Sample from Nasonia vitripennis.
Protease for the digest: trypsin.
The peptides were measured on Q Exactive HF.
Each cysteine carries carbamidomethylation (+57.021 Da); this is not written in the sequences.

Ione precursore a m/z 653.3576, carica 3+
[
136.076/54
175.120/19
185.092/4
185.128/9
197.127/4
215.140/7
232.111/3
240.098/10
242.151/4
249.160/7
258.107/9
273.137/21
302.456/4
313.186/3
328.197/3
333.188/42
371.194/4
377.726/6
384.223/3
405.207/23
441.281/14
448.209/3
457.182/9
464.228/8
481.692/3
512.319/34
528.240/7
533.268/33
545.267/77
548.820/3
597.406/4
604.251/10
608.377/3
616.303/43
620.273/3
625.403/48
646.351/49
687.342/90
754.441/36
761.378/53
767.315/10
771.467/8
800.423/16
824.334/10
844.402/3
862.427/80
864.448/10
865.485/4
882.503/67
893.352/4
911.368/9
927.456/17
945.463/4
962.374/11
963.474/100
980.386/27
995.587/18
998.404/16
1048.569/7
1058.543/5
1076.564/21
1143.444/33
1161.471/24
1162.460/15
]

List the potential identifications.
1) KAQLAIEQLTTDLQTER (near certain, 99%)

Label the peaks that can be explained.
y1 = 175.120, y3 = 405.207, y4 = 533.268, y5 = 646.351, y6 = 761.378, y7 = 862.427, y8 = 963.474, y9 = 1076.564, b3 = 328.197, b4 = 441.281, b5 = 512.319, b6 = 625.403, b7 = 754.441, b7^2 = 377.726, b8 = 882.503, b9 = 995.587, b10^2 = 548.820, y8-H2O = 945.463, y9-H2O = 1058.543, b6-NH3 = 608.377, b8-NH3 = 865.485, a6 = 597.406, internal LA = 185.128, internal LT-H2O = 197.127, internal LT = 215.140, internal EQ-H2O = 240.098, internal QL = 242.151, internal EQ = 258.107, internal AQL = 313.186, internal IEQ = 371.194, internal AQLA = 384.223
Likely co-fragmented peptide: DFGHFYGSSYIAAPDGTR (3+), giving y3 = 333.188, b4 = 457.182, y5 = 545.267, b5 = 604.251, y6 = 616.303, y7 = 687.342, b6 = 767.315, y8 = 800.423, b7 = 824.334, b8 = 911.368, b9 = 998.404